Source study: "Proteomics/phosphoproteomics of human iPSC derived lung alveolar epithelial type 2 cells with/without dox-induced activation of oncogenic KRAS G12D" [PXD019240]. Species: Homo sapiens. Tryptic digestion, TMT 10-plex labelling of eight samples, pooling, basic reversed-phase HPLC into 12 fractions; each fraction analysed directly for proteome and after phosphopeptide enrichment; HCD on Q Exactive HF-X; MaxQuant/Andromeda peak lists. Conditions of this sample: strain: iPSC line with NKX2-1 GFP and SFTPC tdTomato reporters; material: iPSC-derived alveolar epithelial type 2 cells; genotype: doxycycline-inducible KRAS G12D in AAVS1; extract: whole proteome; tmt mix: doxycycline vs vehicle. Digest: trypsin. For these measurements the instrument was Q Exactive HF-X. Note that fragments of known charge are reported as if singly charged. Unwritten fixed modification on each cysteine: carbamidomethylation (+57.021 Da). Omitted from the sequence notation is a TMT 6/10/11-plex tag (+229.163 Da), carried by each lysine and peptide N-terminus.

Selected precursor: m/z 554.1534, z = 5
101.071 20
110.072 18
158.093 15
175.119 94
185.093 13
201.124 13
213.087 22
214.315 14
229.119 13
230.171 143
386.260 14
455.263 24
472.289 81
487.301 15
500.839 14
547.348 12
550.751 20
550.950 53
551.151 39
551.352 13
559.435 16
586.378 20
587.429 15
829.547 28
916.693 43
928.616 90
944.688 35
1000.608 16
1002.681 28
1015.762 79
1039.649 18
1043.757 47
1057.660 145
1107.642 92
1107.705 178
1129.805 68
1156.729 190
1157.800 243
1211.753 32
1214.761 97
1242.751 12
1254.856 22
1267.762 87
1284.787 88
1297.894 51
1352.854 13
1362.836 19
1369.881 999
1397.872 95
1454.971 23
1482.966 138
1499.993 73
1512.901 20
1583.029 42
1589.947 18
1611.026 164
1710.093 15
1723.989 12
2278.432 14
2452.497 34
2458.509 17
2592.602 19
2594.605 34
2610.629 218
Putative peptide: KKVNPDLQVEVKPSIR [very high, 99%]
Mods: only the fixed ones
Elemental formula: C114[13C]16H224N28[15N]4O32
Theoretical neutral mass: 2765.7303 Da
Bonds covered: 13 of 15
From protein: Zinc finger RNA-binding protein (ZFR, Q96KR1)
Taxon: Homo sapiens
Stretches of unproven order: P13-I15
Fragment matches:
- 1369.881: b6
- 1157.800: b4
- 1156.729: y8
- 1611.026: b8
- 1057.660: y7
- 230.171: whole tag
- 1482.966: b7
- 1397.872: y10
- 175.119: y1
- 928.616: y6
- 1284.787: y9
- 1267.762: y9-NH3
- 472.289: y4
- 1015.762: a3
- 1129.805: a4
- 550.950: precursor-NH3^5 13C
- 1043.757: b3
- 916.693: a2
- 1583.029: a8
- 551.151: precursor-NH3^5 13C2
- 944.688: b2
- 829.547: y5
- 455.263: y4-NH3
- 1454.971: a7
- 1254.856: b5
- 213.087: internal PD
- 550.751: precursor-NH3^5
- 1512.901: y11
- 101.071: imm. Q
- 586.378: internal EVK
- 1039.649: y7-H2O
- 559.435: a1
- 158.093: y1-NH3
- 587.429: b1
- 1710.093: b9
- 2278.432: b12-NH3
- 201.124: internal SI
- 1352.854: b6-NH3
- 551.352: precursor-NH3^5 13C3
- 185.093: internal PS
- 229.119: internal DL
- 1723.989: y13